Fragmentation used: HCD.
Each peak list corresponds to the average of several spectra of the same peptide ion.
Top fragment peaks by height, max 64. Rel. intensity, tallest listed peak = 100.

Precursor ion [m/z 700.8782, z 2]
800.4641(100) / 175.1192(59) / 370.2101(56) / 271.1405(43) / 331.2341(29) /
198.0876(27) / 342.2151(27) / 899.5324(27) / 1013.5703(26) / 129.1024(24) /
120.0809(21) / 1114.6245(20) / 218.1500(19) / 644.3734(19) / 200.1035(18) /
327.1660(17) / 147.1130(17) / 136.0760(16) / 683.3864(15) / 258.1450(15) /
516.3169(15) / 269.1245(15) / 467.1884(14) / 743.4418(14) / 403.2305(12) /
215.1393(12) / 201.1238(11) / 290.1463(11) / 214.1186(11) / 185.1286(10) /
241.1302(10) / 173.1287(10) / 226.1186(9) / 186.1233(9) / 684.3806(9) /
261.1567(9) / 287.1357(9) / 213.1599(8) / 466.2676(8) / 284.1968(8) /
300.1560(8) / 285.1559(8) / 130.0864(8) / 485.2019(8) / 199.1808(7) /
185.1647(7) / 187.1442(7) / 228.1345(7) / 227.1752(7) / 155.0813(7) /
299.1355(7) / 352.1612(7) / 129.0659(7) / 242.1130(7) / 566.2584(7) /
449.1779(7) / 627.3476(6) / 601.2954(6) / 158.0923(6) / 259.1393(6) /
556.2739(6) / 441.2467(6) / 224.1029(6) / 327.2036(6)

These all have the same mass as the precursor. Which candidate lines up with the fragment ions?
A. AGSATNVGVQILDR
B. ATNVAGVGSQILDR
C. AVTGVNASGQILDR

Candidate A, AGSATNVGVQILDR. Matched b and y ion counts: 13 for A, 7 for B and 5 for C.

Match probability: 0.99
Peak assignments:
175.1192,y1 +R
290.1463,y2 +D
403.2305,y3 +L
516.3169,y4 +I
644.3734,y5 +Q
743.4418,y6 +V
800.4641,y7 +G
899.5324,y8 +V
1013.5703,y9 +N
1114.6245,y10 +T
129.0659,b2 +AG
287.1357,b4 +SA
601.2954,b7 +TNV
158.0923,y1-NH3
627.3476,y5-NH3
198.0876,b3-H2O
269.1245,b4-H2O
485.2019,b6-NH3
259.1393,a4
186.1233,internal NV-CO
199.1808,internal IL-CO
214.1186,internal NV
227.1752,internal IL
228.1345,internal VQ
271.1405,internal NVG
285.1559,internal GVQ
370.2101,internal NVGV